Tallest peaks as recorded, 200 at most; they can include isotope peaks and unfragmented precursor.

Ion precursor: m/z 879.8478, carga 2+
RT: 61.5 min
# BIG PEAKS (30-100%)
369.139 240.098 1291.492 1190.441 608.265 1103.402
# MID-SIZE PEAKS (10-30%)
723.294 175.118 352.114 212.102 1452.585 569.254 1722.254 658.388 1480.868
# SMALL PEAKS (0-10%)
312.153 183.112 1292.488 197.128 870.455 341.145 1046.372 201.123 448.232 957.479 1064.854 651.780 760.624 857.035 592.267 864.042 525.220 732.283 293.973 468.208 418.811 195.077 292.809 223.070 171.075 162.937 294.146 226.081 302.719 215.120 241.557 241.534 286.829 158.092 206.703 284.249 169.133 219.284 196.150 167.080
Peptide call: [-17.0265]-QQEVTSGC[+57.0215]YDC[+57.0215]C[+57.0215]IR
Reliability: 99%
Mods: cyclisation to pyroglutamate on the N-terminus, carbamidomethylation on C8, carbamidomethylation on C11 and carbamidomethylation on C12
Monoisotopic mass: 1757.6807 Da
Error: +0.2 ppm
Explained intensity: 74%
Peak annotations:
158.092	y1-NH3
175.118	y1
183.112	internal VT-H2O
201.123	internal VT
212.102	a2
223.070	b2-NH3
240.098	b2
341.145	a3
352.114	b3-NH3
369.139	b3
448.232	y3
468.208	b4
569.254	b5
608.265	y4
723.294	y5
1046.372	y7
1103.402	y8
1190.441	y9
1291.492	y10
1292.488	y10 13C

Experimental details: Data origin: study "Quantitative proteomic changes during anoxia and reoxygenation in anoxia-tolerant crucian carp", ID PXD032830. The study asks how the proteome of the anoxia-tolerant crucian carp responds to anoxia and reoxygenation. Brain, heart and liver from fish kept in normoxia, five days of anoxia, or five days of anoxia plus one day of reoxygenation (six fish per group) were analysed by label-free proteomics. Digestion was done with trypsin. MS instrument: Q Exactive.